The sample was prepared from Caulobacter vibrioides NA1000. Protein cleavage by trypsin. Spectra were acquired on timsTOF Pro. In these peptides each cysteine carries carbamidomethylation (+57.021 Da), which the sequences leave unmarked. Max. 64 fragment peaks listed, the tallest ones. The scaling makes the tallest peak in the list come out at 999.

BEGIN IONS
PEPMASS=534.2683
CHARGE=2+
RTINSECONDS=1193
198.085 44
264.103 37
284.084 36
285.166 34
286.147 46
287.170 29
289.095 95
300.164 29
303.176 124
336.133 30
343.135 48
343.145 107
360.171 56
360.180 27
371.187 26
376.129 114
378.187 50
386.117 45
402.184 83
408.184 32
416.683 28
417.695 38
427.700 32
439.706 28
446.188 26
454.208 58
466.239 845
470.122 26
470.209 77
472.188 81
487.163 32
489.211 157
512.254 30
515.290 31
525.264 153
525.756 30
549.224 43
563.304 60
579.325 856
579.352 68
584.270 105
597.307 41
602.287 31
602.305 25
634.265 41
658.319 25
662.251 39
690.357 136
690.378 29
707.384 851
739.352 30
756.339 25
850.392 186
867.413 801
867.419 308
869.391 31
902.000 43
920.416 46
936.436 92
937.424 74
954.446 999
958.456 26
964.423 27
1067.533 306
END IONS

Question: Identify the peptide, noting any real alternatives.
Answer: {"LSCQLYQR": "99%"}

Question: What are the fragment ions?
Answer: 285.166 is y2-H2O | 286.147 is y2-NH3 | 289.095 is int(CQ) | 303.176 is y2 | 343.145 is b3-H2O | 376.129 is int(SCQ) | 466.239 is y3 | 472.188 is b4-NH3 | 489.211 is b4 | 525.264 is precursor-H2O++ | 525.756 is precursor-NH3++ | 579.325 is y4 | 602.305 is b5 | 690.357 is y5-NH3 | 707.384 is y5 | 850.392 is y6-NH3 | 867.413 is y6 | 936.436 is y7-H2O | 937.424 is y7-NH3 | 954.446 is y7 | 1067.533 is precursor

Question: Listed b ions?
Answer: b4 and b5.

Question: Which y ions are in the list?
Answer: y2, y3, y4, y5, y6 and y7.

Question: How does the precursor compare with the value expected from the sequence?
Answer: The error is -0.9 ppm relative to the theoretical m/z of 534.2688.

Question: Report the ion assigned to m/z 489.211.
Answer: The ion b4 accounts for m/z 489.211: the first 4 residues (LSCQ), charge 1+.